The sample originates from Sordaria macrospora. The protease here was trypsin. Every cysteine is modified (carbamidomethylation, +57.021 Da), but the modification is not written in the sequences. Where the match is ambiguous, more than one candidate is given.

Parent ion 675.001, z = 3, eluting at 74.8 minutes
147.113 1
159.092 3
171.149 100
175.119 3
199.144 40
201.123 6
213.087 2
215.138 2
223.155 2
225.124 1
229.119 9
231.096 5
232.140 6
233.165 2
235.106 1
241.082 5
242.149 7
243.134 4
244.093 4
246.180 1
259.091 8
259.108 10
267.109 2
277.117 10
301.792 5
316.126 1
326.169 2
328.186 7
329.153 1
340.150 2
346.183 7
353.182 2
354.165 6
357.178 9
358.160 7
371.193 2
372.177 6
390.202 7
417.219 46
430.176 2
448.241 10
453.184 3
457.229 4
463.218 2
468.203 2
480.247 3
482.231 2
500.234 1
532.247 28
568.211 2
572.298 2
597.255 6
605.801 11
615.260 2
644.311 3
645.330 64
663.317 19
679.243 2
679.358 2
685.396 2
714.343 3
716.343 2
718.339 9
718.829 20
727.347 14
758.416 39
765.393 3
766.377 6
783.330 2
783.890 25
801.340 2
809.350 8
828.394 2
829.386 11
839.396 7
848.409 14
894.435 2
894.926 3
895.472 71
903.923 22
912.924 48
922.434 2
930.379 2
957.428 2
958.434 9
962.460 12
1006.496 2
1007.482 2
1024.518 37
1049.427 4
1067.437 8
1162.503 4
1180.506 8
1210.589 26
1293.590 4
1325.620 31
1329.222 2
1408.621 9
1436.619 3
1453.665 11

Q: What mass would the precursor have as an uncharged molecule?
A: The value is 2021.981 Da, the product of (m/z − 1.00728) and 3.

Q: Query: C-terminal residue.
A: It is arginine (R).

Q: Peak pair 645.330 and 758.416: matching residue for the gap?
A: The match is leucine or isoleucine (L/I): gap 113.086, residue mass 113.084.

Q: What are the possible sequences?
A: VVEELQDWEHILDANGR
Probability correct: 0.99
Other possibilities: none close

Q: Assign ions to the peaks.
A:
* 175.12 = y1
* 232.14 = y2
* 346.18 = y3
* 417.22 = y4
* 532.25 = y5
* 645.33 = y6
* 758.42 = y7
* 895.47 = y8
* 448.24 = y8++
* 1024.52 = y9
* 1210.59 = y10
* 605.80 = y10++
* 1325.62 = y11
* 663.32 = y11++
* 1453.67 = y12
* 727.35 = y12++
* 783.89 = y13++
* 848.41 = y14++
* 912.92 = y15++
* 962.46 = y16++
* 199.14 = b2
* 328.19 = b3
* 457.23 = b4
* 329.15 = y3-NH3
* 371.19 = y7-NH3++
* 1006.50 = y9-H2O
* 1007.48 = y9-NH3
* 718.34 = y12-H2O++
* 718.83 = y12-NH3++
* 903.92 = y15-H2O++
* 171.15 = a2
* 201.12 = internal-VE-CO
* 215.14 = internal-EL-CO
* 225.12 = internal-EL-H2O
* 229.12 = internal-VE
* 231.10 = internal-EE-CO
* 241.08 = internal-EE-H2O
* 242.15 = internal-LQ
* 243.13 = internal-EL
* 244.09 = internal-QD
* 259.09 = internal-EE
* 267.11 = internal-EH
* 316.13 = internal-WE
* 340.15 = internal-VEE-H2O
* 354.17 = internal-EEL-H2O
* 357.18 = internal-LQD
* 358.16 = internal-VEE
* 372.18 = internal-EEL
* 453.18 = internal-WEH
* 500.23 = internal-EELQ
* 568.21 = internal-DWEH
* 159.09 = imm(W)

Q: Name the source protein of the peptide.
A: White collar 2 protein (SMACR_00185, A0A8S9A0X4), residues 163 to 179.

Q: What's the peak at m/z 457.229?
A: You are looking at b4 at m/z 457.229, which corresponds to the first 4 residues (VVEE), charge 1+.